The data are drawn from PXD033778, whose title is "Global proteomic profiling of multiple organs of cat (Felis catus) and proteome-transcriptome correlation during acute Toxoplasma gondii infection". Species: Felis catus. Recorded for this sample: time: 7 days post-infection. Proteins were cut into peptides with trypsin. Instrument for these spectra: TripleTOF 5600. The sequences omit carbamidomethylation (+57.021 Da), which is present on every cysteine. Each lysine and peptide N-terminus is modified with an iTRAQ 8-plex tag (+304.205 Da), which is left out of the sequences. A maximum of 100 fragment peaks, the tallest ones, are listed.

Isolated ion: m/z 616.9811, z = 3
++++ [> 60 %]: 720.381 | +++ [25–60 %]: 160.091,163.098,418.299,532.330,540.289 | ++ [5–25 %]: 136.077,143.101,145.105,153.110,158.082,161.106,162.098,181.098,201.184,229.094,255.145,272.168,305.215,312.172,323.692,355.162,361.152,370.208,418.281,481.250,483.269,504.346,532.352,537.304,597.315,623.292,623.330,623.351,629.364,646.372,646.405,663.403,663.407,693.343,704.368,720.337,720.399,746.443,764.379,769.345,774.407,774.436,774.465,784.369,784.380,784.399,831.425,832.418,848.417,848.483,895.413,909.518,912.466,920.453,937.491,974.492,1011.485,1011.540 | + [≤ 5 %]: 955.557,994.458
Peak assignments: 272.168 [y2 +PR], 483.269 [y4 +PN], 540.289 [y5 +G], 784.380 [y7 +PM(ox)], 418.299 [b1 +L], 532.330 [b2 +N], 646.372 [b3 +N], 774.436 [b4 +Q], 937.491 [b5 +Y], 255.145 [y2-NH3], 895.413 [y8-NH3], 629.364 [b3-NH3], 504.346 [a2], 746.443 [a4], 136.077 [imm. Y]
Likeliest peptide: LNNQYQPM(ox)GPNPR, probability 0.99
Chemical formula: C72[13C]7H125N24[15N]O24S; Calculated mass: 1847.9255 Da; Cleavages seen: 9 of 12; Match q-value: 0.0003; Measured neutral mass: 1847.921 Da